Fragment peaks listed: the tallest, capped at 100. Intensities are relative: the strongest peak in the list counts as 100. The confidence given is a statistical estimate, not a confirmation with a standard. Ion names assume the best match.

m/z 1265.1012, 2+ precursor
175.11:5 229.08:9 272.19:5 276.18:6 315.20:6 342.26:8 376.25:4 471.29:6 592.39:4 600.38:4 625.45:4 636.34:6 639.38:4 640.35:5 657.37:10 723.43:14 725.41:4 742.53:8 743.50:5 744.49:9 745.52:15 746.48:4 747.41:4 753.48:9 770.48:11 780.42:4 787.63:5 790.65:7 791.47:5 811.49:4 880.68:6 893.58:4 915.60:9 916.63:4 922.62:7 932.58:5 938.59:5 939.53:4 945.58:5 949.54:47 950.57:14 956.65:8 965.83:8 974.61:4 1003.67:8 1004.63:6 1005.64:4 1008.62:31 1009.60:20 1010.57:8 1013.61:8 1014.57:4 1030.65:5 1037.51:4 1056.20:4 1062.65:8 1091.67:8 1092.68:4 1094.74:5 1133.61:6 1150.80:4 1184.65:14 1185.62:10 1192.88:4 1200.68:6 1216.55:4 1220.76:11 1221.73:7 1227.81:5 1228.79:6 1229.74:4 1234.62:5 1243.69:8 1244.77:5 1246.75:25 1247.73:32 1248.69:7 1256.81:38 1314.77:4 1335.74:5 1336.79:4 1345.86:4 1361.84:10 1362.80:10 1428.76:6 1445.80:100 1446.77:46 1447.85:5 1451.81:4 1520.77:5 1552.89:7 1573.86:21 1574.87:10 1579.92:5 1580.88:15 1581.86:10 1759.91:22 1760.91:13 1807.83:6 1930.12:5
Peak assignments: y1 = 175.11, y5 = 636.34, y8 = 949.54, y9 = 1062.65, y10 = 1133.61, y11 = 1234.62, y13 = 1445.80, y13(2+) = 723.43, y14 = 1573.86, y14(2+) = 787.63, y15 = 1759.91, y15(2+) = 880.68, y17 = 1930.12, y17(2+) = 965.83, y19(2+) = 1094.74, b2 = 229.08, b3 = 342.26, b4 = 471.29, b5 = 600.38, b6 = 657.37, b7 = 770.48, b14 = 1580.88, y2-NH3 = 272.19, y13-NH3 = 1428.76, b6-H2O = 639.38, b6-NH3 = 640.35, b7-NH3 = 753.48, b8-H2O = 938.59, a7 = 742.53, a14 = 1552.89, y8 13C = 950.57, y13 13C = 1446.77, y14 13C = 1574.87, b14 13C = 1581.86, y15 13C = 1760.91
Peptide call: NNIEEGIWKPNTAIPSESEMNR (confidence 0.99)
Elemental formula: C107H169N31O38S | Theoretical neutral mass: 2528.1966 Da | Precursor error: -3.4 ppm | Matched intensity: 48% | Bonds covered: 14 of 21 | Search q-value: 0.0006 | Order taken from the database: P10-N11, P15-E17, S18-N21

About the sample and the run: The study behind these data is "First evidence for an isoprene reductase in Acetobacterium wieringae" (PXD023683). Experimental condition: organism: enrichment culture (Acetobacterium wieringae and Comamonas sp.); material: cells; medium: H2/bicarbonate minimal medium; treatment: no isoprene; time: 10 days. Proteins were subjected to digestion with trypsin. The instrument was Orbitrap Fusion Lumos, and the fragmentation method was HCD. MS2 resolution: low (0.5 m/z tolerance).